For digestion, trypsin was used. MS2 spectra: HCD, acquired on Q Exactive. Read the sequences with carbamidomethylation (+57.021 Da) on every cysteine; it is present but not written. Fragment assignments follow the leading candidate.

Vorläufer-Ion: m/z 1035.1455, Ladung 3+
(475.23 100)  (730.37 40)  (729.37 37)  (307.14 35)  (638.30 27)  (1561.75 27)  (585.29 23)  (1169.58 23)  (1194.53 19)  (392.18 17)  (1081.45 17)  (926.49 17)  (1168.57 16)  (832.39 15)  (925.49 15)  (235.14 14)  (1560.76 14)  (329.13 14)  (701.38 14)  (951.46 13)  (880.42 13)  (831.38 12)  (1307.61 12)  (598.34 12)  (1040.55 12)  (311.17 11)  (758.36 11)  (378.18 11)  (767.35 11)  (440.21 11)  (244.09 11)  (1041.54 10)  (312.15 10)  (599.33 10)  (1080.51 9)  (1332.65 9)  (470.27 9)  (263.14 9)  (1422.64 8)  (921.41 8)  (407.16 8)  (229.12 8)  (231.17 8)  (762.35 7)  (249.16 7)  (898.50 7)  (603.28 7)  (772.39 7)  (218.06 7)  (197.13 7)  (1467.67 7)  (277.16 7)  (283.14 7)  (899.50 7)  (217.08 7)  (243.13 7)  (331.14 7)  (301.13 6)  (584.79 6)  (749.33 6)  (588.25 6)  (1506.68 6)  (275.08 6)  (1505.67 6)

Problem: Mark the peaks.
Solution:
307.14 y2
378.18 y3
475.23 y4
638.30 y5
767.35 y6
880.42 y7
951.46 y8
1080.51 y9
1467.67 y13
758.36 b7
921.41 b8
1081.45 b9
1194.53 b10
1307.61 b11
1422.64 b12
762.35 b13^2
749.33 y6-H2O
832.39 y15-H2O^2
603.28 b6-H2O
1505.67 b13-H2O
275.08 internal-GCG
329.13 internal-PAC
331.14 internal-LGC
1506.68 b13-H2O isotope

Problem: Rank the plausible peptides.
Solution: VAYDTAHYCLLDTLGCGLEALEYPACK (99%)

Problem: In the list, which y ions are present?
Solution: y2, y3, y4, y5, y6, y7, y8, y9 and y13.